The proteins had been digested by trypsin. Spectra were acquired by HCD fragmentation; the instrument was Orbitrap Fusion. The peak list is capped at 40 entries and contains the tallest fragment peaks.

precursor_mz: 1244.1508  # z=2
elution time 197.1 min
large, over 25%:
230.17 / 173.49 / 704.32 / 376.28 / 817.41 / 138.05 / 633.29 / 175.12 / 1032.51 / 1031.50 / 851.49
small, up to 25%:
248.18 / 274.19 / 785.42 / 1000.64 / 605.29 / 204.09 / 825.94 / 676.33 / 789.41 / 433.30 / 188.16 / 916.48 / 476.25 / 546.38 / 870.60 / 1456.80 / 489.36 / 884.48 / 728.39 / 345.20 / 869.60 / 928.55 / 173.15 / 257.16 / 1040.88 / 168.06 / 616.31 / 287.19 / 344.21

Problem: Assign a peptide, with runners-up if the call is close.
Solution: [TMT6plex]-GGC[Carbamidomethyl]EAIVDTGTSLIVGPVEEVR (0.99)

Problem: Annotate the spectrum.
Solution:
- y1, 175.12
- y2, 274.19
- y6, 728.39
- y7, 785.42
- y8, 884.48
- y14, 1456.80
- b1, 287.19
- b2, 344.21
- b4, 633.29
- b5, 704.32
- b6, 817.41
- b7, 916.48
- b8, 1031.50
- y2-NH3, 257.16
- a3, 476.25
- a4, 605.29
- a5, 676.33
- a6, 789.41
- cleaved tag, 230.17
- b8 13C, 1032.51